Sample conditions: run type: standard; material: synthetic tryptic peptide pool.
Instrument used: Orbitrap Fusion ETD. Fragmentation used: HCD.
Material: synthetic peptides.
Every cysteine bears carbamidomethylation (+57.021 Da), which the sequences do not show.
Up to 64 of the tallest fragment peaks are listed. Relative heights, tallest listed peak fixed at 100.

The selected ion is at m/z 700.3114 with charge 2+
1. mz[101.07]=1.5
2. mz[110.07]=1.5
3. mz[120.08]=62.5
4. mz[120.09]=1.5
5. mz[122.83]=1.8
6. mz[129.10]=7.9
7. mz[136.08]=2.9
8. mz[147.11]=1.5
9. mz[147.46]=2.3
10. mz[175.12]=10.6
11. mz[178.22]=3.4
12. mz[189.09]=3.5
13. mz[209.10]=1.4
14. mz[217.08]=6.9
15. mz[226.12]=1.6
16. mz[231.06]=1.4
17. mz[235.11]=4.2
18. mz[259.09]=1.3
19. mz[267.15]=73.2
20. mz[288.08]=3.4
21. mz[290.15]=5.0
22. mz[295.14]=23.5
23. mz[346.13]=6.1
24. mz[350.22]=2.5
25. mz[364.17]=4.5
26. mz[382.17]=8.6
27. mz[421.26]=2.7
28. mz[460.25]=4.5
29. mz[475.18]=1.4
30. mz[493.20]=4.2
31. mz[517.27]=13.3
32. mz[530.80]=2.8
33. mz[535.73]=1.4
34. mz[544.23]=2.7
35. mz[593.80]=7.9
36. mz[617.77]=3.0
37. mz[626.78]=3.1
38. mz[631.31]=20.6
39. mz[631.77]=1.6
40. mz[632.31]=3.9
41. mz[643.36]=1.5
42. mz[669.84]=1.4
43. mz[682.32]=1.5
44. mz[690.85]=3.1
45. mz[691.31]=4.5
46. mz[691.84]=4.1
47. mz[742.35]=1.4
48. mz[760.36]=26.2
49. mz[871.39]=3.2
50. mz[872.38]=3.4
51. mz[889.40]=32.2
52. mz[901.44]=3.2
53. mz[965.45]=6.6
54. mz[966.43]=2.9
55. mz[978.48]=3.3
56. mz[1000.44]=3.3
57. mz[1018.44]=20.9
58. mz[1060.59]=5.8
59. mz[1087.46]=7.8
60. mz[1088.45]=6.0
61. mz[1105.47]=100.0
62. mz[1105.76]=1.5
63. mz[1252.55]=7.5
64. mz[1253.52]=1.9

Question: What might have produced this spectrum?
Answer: FFSEEENGGIDR, probability 99%

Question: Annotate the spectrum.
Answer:
y1	175.12
y2	290.15
y4	460.25
y5	517.27
y6	631.31
y7	760.36
y8	889.40
y9	1018.44
y10	1105.47
y11	1252.55
y11++	626.78
b2	295.14
b3	382.17
y7-H2O	742.35
y8-H2O	871.39
y8-NH3	872.38
y9-H2O	1000.44
y10-H2O	1087.46
y10-NH3	1088.45
y10-H2O++	544.23
y11-H2O++	617.77
b3-H2O	364.17
b4-H2O	493.20
a2	267.15
precursor-H2O++	691.31
internal SE-CO	189.09
internal SE	217.08
internal FS	235.11
internal EE	259.09
internal SEE	346.13
Imm-F	120.08
y6 13C	632.31